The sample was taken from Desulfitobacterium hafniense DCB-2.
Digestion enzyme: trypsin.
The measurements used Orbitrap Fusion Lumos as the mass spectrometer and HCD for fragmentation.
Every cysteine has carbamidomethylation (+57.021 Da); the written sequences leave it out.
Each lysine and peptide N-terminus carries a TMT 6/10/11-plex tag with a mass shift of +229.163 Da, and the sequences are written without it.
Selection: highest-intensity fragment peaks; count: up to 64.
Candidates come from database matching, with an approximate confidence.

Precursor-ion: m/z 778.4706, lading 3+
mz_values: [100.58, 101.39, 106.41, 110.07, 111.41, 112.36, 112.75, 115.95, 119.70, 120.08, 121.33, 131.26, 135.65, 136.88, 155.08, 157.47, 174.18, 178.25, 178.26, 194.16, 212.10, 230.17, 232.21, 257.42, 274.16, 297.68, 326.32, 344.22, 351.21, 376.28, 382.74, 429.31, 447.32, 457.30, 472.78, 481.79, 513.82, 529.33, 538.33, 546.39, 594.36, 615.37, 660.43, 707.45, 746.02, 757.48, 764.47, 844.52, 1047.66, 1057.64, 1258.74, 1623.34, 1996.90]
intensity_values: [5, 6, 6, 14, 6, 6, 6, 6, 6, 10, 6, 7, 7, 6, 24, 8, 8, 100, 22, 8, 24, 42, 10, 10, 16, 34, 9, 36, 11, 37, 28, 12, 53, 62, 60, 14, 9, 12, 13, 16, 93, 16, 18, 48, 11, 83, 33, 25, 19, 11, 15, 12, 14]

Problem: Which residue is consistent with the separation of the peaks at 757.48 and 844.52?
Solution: Spacing 87.04 -> serine (S), residue mass 87.03.

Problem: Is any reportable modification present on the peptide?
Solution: None.

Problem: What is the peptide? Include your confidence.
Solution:
1) NIHLGPTLPGFLSPNVAK, very strong, 99%

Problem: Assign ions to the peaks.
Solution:
110.07 immonium H
120.08 immonium F
155.08 internal-GP
212.10 internal-PN
230.17 whole tag
297.68 b3²⁺
344.22 b1
376.28 y1
382.74 b5²⁺
429.31 a2
447.32 y2
457.30 b2
472.78 b7-H2O²⁺
481.79 b7²⁺
529.33 b8-H2O²⁺
538.33 b8²⁺
546.39 y3
594.36 b3
615.37 b10²⁺
660.43 y4
707.45 b4
757.48 y5
764.47 b5
844.52 y6
1057.64 b8-H2O
1258.74 y10

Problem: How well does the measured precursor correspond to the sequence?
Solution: The calculated value is m/z 778.4630, and the resulting error is +9.7 ppm.